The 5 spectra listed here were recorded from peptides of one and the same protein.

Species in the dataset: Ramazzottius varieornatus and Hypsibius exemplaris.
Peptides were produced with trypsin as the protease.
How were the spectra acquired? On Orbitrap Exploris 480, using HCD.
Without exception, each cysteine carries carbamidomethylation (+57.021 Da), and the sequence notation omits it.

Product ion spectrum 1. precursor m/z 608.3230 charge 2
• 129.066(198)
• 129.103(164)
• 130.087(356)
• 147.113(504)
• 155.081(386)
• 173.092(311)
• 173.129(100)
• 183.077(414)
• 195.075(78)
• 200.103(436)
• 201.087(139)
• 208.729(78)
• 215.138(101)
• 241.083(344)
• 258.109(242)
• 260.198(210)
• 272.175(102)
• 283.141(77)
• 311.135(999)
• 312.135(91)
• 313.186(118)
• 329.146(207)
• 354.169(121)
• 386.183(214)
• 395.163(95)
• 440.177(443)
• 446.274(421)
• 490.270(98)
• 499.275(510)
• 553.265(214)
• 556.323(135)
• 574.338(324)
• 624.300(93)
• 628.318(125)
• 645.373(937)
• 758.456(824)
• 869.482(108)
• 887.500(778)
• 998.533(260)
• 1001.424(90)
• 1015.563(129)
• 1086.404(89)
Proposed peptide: EAQELAQWIK
Chance of being right: 0.99
Labelled peaks: 129.103 -> y1-H2O, 130.087 -> y1-NH3, 147.113 -> y1, 173.092 -> a2, 183.077 -> b2-H2O, 200.103 -> int AQ, 201.087 -> b2, 258.109 -> int QE, 260.198 -> y2, 311.135 -> b3-H2O, 313.186 -> int LAQ, 329.146 -> b3, 386.183 -> int AQW, 440.177 -> b4-H2O, 446.274 -> y3, 499.275 -> y8-H2O++, 553.265 -> b5-H2O, 556.323 -> y4-H2O, 574.338 -> y4, 624.300 -> b6-H2O, 645.373 -> y5, 758.456 -> y6, 869.482 -> y7-H2O, 887.500 -> y7, 998.533 -> y8-NH3, 1015.563 -> y8

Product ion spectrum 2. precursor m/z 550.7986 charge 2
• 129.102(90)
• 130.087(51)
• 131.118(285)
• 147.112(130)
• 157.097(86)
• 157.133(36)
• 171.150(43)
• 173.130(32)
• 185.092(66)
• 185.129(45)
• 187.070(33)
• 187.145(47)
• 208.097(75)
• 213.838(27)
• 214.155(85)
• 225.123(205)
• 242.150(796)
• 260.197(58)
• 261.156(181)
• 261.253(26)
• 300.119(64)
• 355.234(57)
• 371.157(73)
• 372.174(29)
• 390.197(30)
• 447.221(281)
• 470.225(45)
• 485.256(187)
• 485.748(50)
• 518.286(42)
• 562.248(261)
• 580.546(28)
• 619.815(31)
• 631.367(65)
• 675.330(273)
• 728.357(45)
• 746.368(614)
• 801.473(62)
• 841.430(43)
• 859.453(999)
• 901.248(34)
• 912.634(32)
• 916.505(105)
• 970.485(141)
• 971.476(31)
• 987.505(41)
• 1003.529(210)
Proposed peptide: IQIALDGEGGK
Chance of being right: 0.99
Labelled peaks: 129.102 -> y1-H2O, 130.087 -> y1-NH3, 147.112 -> y1, 157.133 -> int IA-CO, 185.129 -> int IA, 187.070 -> int GE, 214.155 -> a2, 225.123 -> b2-NH3, 242.150 -> b2, 261.156 -> y3, 355.234 -> b3, 390.197 -> y4, 447.221 -> y5, 485.256 -> y10-H2O++, 485.748 -> y10-NH3++, 562.248 -> y6, 675.330 -> y7, 728.357 -> y8-H2O, 746.368 -> y8, 859.453 -> y9, 970.485 -> y10-NH3, 987.505 -> y10

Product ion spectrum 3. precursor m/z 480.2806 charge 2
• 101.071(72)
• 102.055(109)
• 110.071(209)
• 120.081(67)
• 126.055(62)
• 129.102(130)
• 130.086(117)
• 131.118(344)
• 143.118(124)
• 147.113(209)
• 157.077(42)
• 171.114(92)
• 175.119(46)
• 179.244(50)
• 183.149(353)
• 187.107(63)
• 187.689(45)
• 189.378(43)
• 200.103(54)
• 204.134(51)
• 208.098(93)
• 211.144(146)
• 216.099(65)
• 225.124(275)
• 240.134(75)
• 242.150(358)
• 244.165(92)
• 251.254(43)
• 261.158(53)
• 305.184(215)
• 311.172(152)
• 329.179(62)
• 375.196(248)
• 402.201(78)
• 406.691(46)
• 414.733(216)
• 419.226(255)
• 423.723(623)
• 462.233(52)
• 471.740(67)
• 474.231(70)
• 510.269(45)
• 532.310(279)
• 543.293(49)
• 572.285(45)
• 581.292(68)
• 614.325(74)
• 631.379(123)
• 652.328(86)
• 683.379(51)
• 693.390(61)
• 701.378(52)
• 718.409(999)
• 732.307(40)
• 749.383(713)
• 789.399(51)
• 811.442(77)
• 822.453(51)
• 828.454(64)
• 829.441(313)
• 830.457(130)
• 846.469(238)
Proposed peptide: IQSVLNTGK
Chance of being right: 0.99
Labelled peaks: 101.071 -> imm Q, 129.102 -> y1-H2O, 130.086 -> y1-NH3, 147.113 -> y1, 187.107 -> y2-NH3, 204.134 -> y2, 216.099 -> int QS, 225.124 -> b2-NH3, 242.150 -> b2, 305.184 -> y3, 311.172 -> b3-H2O, 329.179 -> b3, 402.201 -> y4-NH3, 414.733 -> y8-H2O++, 419.226 -> y4, 532.310 -> y5, 631.379 -> y6, 701.378 -> y7-NH3, 718.409 -> y7, 828.454 -> y8-H2O, 829.441 -> y8-NH3, 846.469 -> y8

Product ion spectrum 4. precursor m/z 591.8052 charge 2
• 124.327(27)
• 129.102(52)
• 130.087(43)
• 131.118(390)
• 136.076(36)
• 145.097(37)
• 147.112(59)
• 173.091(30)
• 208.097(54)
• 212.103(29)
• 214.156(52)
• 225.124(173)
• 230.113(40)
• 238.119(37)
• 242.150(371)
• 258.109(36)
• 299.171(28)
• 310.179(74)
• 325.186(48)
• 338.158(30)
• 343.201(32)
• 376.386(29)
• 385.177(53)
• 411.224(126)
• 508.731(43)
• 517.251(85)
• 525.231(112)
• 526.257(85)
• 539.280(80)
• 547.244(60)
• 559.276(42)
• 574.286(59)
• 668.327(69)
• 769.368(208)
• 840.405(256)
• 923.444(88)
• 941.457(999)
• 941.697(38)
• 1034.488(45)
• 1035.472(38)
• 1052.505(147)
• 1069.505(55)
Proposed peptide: LQTATEQTYK
Chance of being right: 0.99
Labelled peaks: 129.102 -> y1-H2O, 130.087 -> y1-NH3, 136.076 -> imm Y, 145.097 -> int TA-CO, 147.112 -> y1, 173.091 -> int TA, 212.103 -> int QT-H2O, 214.156 -> a2, 225.124 -> b2-NH3, 230.113 -> int QT, 242.150 -> b2, 258.109 -> int EQ, 310.179 -> y2, 325.186 -> b3-H2O, 343.201 -> b3, 411.224 -> y3, 526.257 -> y9-H2O++, 539.280 -> y4, 668.327 -> y5, 769.368 -> y6, 840.405 -> y7, 923.444 -> y8-H2O, 941.457 -> y8, 1052.505 -> y9-NH3, 1069.505 -> y9

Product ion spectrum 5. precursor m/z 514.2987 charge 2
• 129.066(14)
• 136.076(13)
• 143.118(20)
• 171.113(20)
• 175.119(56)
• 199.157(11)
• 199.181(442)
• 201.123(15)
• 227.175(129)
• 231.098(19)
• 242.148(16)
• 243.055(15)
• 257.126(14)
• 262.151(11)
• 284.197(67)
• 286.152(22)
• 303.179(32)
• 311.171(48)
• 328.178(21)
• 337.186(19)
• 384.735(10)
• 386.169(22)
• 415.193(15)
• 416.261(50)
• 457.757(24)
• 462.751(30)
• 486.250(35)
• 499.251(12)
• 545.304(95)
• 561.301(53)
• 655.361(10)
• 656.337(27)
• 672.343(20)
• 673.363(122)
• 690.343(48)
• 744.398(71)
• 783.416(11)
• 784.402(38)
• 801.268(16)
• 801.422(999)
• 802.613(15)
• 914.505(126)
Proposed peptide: LLGAQEIQR
Chance of being right: 0.99
Labelled peaks: 129.066 -> int GA, 143.118 -> int LG-CO, 171.113 -> int LG, 175.119 -> y1, 199.181 -> a2, 227.175 -> b2, 242.148 -> int IQ, 257.126 -> int GAQ, 284.197 -> b3, 286.152 -> y2-NH3, 303.179 -> y2, 328.178 -> y5-H2O++, 337.186 -> y5++, 386.169 -> int GAQE, 416.261 -> y3, 457.757 -> y8++, 499.251 -> int QEIQ, 545.304 -> y4, 656.337 -> y5-NH3, 673.363 -> y5, 744.398 -> y6, 783.416 -> y7-H2O, 784.402 -> y7-NH3, 801.422 -> y7, 914.505 -> y8

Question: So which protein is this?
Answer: SH3 domain-containing protein (RvY_12154-1, A0A1D1VKI9, Ramazzottius varieornatus).